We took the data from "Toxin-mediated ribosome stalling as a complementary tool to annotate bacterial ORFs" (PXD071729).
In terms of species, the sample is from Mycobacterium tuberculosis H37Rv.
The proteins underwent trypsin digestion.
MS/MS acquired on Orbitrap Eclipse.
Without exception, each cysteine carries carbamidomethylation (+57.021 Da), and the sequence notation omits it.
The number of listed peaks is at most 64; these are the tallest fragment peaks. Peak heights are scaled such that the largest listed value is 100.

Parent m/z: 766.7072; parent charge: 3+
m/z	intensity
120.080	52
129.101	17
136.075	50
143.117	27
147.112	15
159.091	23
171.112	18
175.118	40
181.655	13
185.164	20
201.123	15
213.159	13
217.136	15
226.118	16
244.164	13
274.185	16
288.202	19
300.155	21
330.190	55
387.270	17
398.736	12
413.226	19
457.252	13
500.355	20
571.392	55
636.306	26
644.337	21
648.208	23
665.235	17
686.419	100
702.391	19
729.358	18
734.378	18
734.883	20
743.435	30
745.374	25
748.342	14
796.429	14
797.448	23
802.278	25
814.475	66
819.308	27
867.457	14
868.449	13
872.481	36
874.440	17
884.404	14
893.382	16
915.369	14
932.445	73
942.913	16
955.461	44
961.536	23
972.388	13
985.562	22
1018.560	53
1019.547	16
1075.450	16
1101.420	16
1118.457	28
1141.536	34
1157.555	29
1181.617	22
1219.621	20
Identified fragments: 175.118 (y1 +R) | 636.306 (y6) | 932.445 (y9 +PAQ) | 1157.555 (y11 +PQ) | 729.358 (b6) | 955.461 (b8 +PE) | 1141.536 (b9 +W) | 300.155 (internal-ADL) | 136.075 (imm. Y) | 159.091 (imm. W)
Putative peptide: LRADLCPEWPQPAQPGGSYR, probability 90%
Elemental formula: C101H152N30O30S | Calculated monoisotopic mass: 2297.1011 Da | Share of listed intensity explained: 22% | Bonds covered: 6 of 19 | Organism: Mycobacterium tuberculosis | Observed mass: 2297.100 Da | Order not fixed by the main ion series: L1-C6, P7-E8, P10-Q11, P12-Q14, P15-Y19
Likely also present: AEISM(ox)LEGAVLDIR (2+, m/z 766.90): 288.202 (y2) | 743.435 (y7) | 872.481 (y8) | 985.562 (y9) | 1219.621 (y11)